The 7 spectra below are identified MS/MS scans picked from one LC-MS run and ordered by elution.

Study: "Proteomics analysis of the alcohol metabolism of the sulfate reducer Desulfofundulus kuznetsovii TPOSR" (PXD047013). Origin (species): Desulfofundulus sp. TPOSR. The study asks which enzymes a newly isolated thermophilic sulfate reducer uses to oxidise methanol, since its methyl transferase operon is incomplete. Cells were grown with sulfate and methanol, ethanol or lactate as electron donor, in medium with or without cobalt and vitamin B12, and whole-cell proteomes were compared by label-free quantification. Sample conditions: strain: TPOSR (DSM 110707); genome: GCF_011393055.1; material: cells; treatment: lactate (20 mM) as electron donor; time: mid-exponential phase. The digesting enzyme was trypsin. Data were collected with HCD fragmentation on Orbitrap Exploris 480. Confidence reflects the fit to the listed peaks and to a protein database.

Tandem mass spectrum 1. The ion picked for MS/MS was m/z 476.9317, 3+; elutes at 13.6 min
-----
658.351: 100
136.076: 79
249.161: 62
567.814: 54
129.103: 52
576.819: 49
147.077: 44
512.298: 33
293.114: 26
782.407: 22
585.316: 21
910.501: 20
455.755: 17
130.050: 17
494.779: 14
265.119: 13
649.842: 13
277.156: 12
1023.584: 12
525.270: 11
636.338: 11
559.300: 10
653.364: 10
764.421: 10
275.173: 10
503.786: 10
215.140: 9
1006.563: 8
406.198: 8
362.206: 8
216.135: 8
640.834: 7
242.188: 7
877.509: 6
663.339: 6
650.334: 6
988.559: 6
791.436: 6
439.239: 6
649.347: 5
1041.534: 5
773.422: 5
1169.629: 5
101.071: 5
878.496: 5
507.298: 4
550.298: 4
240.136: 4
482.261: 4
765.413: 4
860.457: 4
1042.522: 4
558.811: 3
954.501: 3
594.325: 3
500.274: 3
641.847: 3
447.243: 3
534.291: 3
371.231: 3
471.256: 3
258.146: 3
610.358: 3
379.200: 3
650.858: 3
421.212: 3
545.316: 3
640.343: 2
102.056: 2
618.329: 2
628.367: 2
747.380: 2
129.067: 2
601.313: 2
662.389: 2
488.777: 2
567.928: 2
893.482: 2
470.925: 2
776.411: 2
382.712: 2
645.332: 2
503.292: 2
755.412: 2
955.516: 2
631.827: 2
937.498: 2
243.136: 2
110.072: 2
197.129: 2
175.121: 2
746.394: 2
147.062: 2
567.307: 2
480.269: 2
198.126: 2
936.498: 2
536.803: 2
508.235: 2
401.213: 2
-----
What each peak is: y1 147.077 | y2 275.173 | y3 362.206 | y4 525.270 | y5 653.364 | y6 782.407 | y7 910.501 | y7++ 455.755 | y8 1023.584 | y8++ 512.298 | y9++ 576.819 | y10++ 658.351 | y10+++ 439.239 | b2 277.156 | b3 406.198 | b8++ 534.291 | y1-H2O 129.067 | y1-NH3 130.050 | y2-NH3 258.146 | y5-NH3 636.338 | y7-NH3 893.482 | y7-NH3++ 447.243 | y8-NH3 1006.563 | y8-H2O++ 503.292 | y8-NH3++ 503.786 | y9-H2O++ 567.814 | y10-H2O++ 649.347 | y10-NH3++ 649.842 | a2 249.161 | parent-H2O+++ 470.925 | parent-NH3+++ 471.256 | internal SK-H2O 198.126 | internal EL-CO 215.140 | internal SK 216.135 | internal LK 242.188 | internal EL 243.136 | internal YE-CO 265.119 | internal YE 293.114 | internal ELK 371.231 | internal KYS 379.200 | internal EKY 421.212 | internal ELKE 500.274 | internal KYSK 507.298 | imm Q 101.071 | imm E 102.056 | imm Y 136.076
Best hit: LYELKEKYSKQ
Confidence in the match: secure, 99%
Modifications: none
Share of listed intensity explained: 74%
Measured neutral mass: 1427.773 Da

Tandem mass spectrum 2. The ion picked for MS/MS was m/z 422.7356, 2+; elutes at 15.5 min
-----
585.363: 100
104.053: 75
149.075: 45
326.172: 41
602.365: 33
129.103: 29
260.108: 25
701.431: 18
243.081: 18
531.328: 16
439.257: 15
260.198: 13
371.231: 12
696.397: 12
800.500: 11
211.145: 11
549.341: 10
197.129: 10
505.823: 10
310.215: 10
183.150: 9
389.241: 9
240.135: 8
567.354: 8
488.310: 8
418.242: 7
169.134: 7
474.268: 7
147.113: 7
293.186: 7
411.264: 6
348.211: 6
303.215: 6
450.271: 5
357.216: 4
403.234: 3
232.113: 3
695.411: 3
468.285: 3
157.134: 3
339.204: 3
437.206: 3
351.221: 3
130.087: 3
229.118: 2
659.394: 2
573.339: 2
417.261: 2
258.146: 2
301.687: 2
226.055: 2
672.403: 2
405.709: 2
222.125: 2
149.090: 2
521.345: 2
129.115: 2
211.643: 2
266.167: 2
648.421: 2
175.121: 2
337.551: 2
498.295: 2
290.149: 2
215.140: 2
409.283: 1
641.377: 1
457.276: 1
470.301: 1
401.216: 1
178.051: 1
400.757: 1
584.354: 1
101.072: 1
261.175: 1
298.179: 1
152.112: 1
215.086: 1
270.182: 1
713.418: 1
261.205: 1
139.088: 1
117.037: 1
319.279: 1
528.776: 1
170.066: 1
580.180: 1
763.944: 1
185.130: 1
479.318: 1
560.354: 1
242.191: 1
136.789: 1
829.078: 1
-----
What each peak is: y1 147.113 | y2 260.198 | y3 389.241 | y4 488.310 | y5 585.363 | y5++ 293.186 | y6 713.418 | y6++ 357.216 | b2 260.108 | y1-H2O 129.103 | y1-NH3 130.087 | y3-H2O 371.231 | y4-H2O 470.301 | y5-H2O 567.354 | y6-H2O 695.411 | y6-NH3 696.397 | y6-H2O++ 348.211 | b2-NH3 243.081 | a2 232.113 | internal PV-CO 169.134 | internal PV 197.129 | internal VE 229.118 | internal PVE 326.172 | internal PVEI 439.257 | imm Q 101.072 | imm M 104.053
Best hit: MQPVEIK
Confidence in the match: secure, 99%
Modifications: none
Share of listed intensity explained: 58%
Measured neutral mass: 843.457 Da
Further peaks fit a co-eluting peptide: EKPLVVALDRK [z=3] - b2 258.146 | y2 303.215 | y3 418.242 | b4 468.285 | y4 531.328 | y5 602.365 | y6 701.431 | y7 800.500

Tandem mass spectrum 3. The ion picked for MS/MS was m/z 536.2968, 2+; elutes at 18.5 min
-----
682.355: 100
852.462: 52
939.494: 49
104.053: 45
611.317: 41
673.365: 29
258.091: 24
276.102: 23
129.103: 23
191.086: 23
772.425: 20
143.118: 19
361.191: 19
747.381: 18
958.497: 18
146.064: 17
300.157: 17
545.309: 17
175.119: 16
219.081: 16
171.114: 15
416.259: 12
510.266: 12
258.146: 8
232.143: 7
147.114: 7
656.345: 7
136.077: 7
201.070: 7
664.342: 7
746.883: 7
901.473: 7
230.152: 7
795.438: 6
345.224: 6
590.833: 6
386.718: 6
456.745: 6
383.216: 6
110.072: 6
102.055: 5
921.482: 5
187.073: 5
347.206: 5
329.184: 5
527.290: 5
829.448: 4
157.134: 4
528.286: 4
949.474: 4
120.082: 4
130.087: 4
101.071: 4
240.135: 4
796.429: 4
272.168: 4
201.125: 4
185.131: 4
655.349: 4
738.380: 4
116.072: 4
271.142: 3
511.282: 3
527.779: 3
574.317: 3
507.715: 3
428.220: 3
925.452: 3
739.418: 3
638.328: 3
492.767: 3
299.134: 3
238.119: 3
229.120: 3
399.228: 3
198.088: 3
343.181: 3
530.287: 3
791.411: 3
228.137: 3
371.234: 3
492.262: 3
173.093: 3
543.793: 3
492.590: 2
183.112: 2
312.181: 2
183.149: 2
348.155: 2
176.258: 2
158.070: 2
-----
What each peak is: y1 175.119 | y2 232.143 | y3 345.224 | y4 416.259 | y5 545.309 | y6 673.365 | y7 772.425 | y7++ 386.718 | y8 901.473 | y9 958.497 | b2 171.114 | b3 300.157 | b4 399.228 | b5 527.290 | y5-NH3 528.286 | y6-H2O 655.349 | y6-NH3 656.345 | a2 143.118 | parent-NH3++ 527.779 | imm Q 101.071 | imm E 102.055
Best hit: LGEVQEAIGR
Confidence in the match: secure, 99%
Modifications: none
Share of listed intensity explained: 25%
Measured neutral mass: 1070.579 Da
Further peaks fit a co-eluting peptide: MSGIATYTAR [z=2] - b2 219.081 | b3 276.102 | y3 347.206 | y4 510.266 | y5 611.317 | y6 682.355 | y7 795.438 | y8 852.462 | y9 939.494

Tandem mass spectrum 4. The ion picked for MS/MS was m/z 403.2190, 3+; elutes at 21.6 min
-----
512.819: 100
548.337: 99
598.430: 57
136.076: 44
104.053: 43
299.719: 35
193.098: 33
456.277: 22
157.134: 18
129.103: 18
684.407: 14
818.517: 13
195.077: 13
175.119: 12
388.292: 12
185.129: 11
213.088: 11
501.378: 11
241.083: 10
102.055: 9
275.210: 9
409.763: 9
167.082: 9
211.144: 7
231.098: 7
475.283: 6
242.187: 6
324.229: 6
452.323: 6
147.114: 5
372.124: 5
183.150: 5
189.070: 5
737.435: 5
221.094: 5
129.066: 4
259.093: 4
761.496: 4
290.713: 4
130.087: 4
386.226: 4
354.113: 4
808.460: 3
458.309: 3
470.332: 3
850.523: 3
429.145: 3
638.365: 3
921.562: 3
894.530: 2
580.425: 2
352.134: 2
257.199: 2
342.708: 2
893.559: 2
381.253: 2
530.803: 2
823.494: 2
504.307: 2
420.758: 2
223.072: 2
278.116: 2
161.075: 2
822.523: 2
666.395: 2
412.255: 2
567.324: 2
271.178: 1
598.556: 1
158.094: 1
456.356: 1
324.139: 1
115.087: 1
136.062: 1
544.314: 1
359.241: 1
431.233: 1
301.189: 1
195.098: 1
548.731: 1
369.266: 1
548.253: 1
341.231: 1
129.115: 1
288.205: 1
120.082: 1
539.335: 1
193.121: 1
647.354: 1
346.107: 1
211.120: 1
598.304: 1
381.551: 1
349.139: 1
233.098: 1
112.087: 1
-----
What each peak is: y1 147.114 | y2 275.210 | y3 388.292 | y4 501.378 | y5 598.430 | y5++ 299.719 | y6 761.496 | y6++ 381.253 | y7 818.517 | y7++ 409.763 | y8++ 475.283 | b2 259.093 | y1-H2O 129.103 | y1-NH3 130.087 | y2-H2O 257.199 | y9-H2O++ 530.803 | b2-H2O 241.083 | b3-H2O 372.124 | b4-H2O 429.145 | a1 102.055 | a2 231.098 | internal PLL 324.229 | internal MGY 352.134 | internal GYPL 431.233 | internal PLLK 452.323 | imm M 104.053 | imm Y 136.076
Best hit: EEMGYPLLKK
Confidence in the match: secure, 99%
Modifications: none
Share of listed intensity explained: 41%
Measured neutral mass: 1206.635 Da
Further peaks fit a co-eluting peptide: LALARPEVAIR [z=3] - y1 175.119 | b2 185.129 | y2 288.205 | y3 359.241 | y4 458.309 | y6 684.407 | b8 850.523 | b9 921.562

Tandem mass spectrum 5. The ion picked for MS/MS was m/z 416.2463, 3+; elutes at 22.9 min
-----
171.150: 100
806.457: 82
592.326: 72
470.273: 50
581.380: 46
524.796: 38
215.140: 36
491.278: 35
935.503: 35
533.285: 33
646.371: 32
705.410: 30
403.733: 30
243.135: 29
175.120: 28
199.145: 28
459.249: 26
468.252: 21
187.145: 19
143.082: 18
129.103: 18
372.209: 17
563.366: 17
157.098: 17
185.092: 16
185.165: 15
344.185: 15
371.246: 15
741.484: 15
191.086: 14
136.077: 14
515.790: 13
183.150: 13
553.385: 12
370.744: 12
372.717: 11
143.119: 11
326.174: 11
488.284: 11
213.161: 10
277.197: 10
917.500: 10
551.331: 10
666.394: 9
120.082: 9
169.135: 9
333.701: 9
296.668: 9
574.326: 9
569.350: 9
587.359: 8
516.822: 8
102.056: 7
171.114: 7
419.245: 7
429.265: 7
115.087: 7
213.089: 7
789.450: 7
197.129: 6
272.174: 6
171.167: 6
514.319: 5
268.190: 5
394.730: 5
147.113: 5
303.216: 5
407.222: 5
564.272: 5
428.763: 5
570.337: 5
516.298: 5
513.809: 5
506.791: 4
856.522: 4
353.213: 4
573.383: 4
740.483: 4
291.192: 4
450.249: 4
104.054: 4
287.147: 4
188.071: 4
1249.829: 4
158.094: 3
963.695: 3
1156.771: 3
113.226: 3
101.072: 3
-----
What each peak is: y1 175.120 | y2 303.216 | y4 491.278 | y5 592.326 | y5++ 296.668 | y6 705.410 | y6++ 353.213 | y7 806.457 | y7++ 403.733 | y8 935.503 | y8++ 468.252 | y9++ 524.796 | y10++ 574.326 | b2 199.145 | y1-NH3 158.094 | y7-H2O++ 394.730 | y8-H2O 917.500 | y8-H2O++ 459.249 | y9-H2O++ 515.790 | a2 171.150 | internal VL-CO 185.165 | internal TL-CO 187.145 | internal TL-H2O 197.129 | internal VL 213.161 | internal TL 215.140 | internal LE 243.135 | internal LET-H2O 326.174 | internal LET 344.185 | imm E 102.056 | imm M 104.054
Best hit: VVLETLTGMKR
Confidence in the match: secure, 99%
Modifications: none
Share of listed intensity explained: 54%
Measured neutral mass: 1245.717 Da

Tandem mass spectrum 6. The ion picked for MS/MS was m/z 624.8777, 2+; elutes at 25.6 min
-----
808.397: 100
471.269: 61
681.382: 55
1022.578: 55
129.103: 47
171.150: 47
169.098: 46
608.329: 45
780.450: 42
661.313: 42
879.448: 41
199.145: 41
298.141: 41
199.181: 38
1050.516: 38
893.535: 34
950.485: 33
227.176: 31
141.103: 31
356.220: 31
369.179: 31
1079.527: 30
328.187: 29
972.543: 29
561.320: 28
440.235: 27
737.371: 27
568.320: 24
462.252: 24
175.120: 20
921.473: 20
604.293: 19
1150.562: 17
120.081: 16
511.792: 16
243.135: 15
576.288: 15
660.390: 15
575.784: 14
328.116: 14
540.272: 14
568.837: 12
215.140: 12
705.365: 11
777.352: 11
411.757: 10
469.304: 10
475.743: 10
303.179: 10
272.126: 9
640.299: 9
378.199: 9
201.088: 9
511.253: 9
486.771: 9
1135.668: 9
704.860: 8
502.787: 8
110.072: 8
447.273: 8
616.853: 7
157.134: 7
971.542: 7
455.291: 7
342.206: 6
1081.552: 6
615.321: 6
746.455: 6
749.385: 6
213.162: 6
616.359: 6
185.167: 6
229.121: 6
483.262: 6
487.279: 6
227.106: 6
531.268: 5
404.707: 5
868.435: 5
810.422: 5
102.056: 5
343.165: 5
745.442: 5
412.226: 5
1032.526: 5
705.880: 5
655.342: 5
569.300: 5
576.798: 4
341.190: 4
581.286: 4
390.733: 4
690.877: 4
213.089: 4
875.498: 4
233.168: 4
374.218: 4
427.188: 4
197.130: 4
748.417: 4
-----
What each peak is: y1 175.120 | y3 303.179 | y4 440.235 | y6 681.382 | y6++ 341.190 | y7 780.450 | y7++ 390.733 | y8 893.535 | y8++ 447.273 | y9 1022.578 | y9++ 511.792 | y10 1135.668 | b2 227.176 | b3 356.220 | b4 469.304 | y9-H2O++ 502.787 | a2 199.181 | parent-NH3++ 616.359 | internal ELV 342.206 | internal LELV 455.291 | imm E 102.056 | imm H 110.072
Best hit: ILELVLQHGAR
Confidence in the match: secure, 99%
Modifications: none
Share of listed intensity explained: 25%
Measured neutral mass: 1247.741 Da
Further peaks fit a co-eluting peptide: VVEIFGPESSGK [z=2] - b2 199.145 | b3 328.187 | y4 378.199 | y6 604.293 | y9 921.473 | y10 1050.516

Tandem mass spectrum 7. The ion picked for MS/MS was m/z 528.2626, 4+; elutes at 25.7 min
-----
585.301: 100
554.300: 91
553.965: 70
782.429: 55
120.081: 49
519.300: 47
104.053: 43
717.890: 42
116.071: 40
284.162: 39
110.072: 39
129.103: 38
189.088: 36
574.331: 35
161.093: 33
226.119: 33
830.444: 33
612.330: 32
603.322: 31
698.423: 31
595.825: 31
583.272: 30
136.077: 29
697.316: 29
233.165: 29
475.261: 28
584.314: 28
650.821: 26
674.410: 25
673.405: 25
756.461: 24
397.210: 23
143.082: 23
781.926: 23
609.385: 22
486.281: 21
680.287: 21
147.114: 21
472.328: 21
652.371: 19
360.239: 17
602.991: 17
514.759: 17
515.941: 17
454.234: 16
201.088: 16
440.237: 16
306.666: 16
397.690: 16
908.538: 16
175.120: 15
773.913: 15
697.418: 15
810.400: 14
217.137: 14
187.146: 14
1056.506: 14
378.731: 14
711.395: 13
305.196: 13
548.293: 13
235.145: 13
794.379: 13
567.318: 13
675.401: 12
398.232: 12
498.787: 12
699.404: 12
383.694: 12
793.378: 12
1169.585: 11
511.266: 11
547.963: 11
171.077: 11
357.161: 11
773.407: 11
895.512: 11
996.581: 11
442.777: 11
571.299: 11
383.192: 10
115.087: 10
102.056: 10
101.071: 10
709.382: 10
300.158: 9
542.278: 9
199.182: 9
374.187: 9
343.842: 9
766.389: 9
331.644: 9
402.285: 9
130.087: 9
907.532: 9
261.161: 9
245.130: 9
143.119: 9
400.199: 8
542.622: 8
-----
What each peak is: y1 147.114 | y3 397.210 | y5 583.272 | y6 697.316 | y7 810.400 | b3 400.199 | b8 1056.506 | b9 1169.585 | b9++ 585.301 | b10++ 650.821 | y1-H2O 129.103 | y1-NH3 130.087 | y6-NH3 680.287 | y7-NH3 793.378 | b2-H2O 245.130 | a2 235.145 | imm Q 101.071 | imm E 102.056 | imm M 104.053 | imm H 110.072 | imm Y 136.077
Best hit: YVHEGRWQIMINGESYK
Confidence in the match: secure, 99%
Modifications: none
Share of listed intensity explained: 24%
Measured neutral mass: 2109.021 Da
Further peaks fit a co-eluting peptide: STIFPQMIGHTLAVHDGRK [z=4] - b2 189.088 | y3 360.239 | y4 475.261 | y6 711.395 | y7 782.429 | y8 895.512